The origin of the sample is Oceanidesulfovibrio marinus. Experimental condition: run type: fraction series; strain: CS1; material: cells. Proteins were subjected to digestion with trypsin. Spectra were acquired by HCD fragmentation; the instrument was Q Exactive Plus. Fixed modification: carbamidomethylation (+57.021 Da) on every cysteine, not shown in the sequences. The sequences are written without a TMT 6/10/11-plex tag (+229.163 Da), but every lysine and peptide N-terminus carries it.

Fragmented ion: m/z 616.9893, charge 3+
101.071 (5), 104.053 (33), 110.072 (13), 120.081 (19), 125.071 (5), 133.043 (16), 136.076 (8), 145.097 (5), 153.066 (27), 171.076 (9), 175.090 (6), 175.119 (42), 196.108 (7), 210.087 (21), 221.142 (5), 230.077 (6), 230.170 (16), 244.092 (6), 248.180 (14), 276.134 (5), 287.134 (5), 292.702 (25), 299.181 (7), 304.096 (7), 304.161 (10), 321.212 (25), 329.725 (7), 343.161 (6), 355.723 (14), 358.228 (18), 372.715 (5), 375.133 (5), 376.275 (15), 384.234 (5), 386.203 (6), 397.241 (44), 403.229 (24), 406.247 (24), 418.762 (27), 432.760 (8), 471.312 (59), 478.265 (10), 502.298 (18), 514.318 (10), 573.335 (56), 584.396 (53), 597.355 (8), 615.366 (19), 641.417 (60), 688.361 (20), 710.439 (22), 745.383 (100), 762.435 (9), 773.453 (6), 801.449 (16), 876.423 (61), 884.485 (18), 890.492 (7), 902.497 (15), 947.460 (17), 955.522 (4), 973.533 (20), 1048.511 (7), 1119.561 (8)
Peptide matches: {"QLLGCTAMGDAVVER": "near certain, 99%"}
Mods: only the fixed ones | Precursor error: +1.3 ppm | Protein: 3-isopropylmalate dehydrogenase (leuB, A0A6P1ZGP7) | Taxon: Oceanidesulfovibrio marinus
Fragment annotation:
101.071 5 Imm-Q
104.053 33 Imm-M
110.072 13 unknown
120.081 19 unknown
125.071 5 unknown
133.043 16 Imm-C(cam)
136.076 8 unknown
145.097 5 unknown
153.066 27 unknown
171.076 9 unknown
175.090 6 unknown
175.119 42 y1
196.108 7 unknown
210.087 21 unknown
221.142 5 unknown
230.077 6 unknown
230.170 16 whole tag
244.092 6 int. GDA
248.180 14 unknown
276.134 5 unknown
287.134 5 y2-17
292.702 25 unknown
299.181 7 unknown
304.096 7 int. MGD
304.161 10 y2
321.212 25 unknown
329.725 7 unknown
343.161 6 int. GDAV
355.723 14 unknown
358.228 18 b1
372.715 5 unknown
375.133 5 int. AMGD
376.275 15 unknown
384.234 5 unknown
386.203 6 y3-17
397.241 44 unknown
403.229 24 y3
406.247 24 unknown
418.762 27 unknown
432.760 8 unknown
471.312 59 b2
478.265 10 unknown
502.298 18 y4
514.318 10 unknown
573.335 56 y5
584.396 53 b3
597.355 8 unknown
615.366 19 unknown
641.417 60 b4
688.361 20 y6
710.439 22 unknown
745.383 100 y7
762.435 9 unknown
773.453 6 a5
801.449 16 b5
876.423 61 y8
884.485 18 b6-18
890.492 7 unknown
902.497 15 b6
947.460 17 y9
955.522 4 b7-18
973.533 20 b7
1048.511 7 y10
1119.561 8 unknown